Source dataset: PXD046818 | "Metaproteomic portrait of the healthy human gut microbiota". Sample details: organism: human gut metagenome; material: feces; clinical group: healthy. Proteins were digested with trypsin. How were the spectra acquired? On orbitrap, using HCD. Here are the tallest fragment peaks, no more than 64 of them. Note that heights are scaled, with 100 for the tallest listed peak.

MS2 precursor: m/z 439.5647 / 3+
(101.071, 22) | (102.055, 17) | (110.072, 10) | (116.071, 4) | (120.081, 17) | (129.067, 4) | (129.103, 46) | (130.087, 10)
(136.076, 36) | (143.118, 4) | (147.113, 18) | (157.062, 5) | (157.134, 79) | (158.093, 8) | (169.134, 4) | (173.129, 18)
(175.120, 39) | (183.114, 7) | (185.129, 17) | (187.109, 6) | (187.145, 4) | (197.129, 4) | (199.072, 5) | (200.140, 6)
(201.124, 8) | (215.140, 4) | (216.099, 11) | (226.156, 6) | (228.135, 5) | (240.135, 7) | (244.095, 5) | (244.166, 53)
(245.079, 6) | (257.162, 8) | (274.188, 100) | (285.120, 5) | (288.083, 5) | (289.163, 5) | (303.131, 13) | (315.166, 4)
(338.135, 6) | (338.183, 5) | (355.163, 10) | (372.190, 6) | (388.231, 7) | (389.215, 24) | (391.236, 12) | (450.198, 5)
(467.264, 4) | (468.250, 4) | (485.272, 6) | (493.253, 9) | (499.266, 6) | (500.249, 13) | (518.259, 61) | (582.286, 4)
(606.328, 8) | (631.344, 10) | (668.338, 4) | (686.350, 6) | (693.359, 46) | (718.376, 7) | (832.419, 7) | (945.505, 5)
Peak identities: 175.120: y1 +R; 274.188: y2 +V; 389.215: y3 +D; 518.259: y4 +E; 631.344: y5 +L; 718.376: y6 +S; 832.419: y7 +N; 945.505: y8 +L; 244.095: b2 +NE; 372.190: b3 +K; 485.272: b4 +L; 686.350: b6 +NS; 158.093: y1-NH3; 257.162: y2-NH3; 500.249: y4-H2O; 355.163: b3-NH3; 467.264: b4-H2O; 468.250: b4-NH3; 582.286: b5-NH3; 668.338: b6-H2O; 216.099: a2; 315.166: internal-LNS; 102.055: Imm-E
Top candidate: NEKLNSLEDVR (prob. 0.99)
Mass error: -0.7 ppm
Share of listed intensity explained: 40%
Precursor neutral mass: 1315.672 Da
Residues the ladder does not order: N1-E2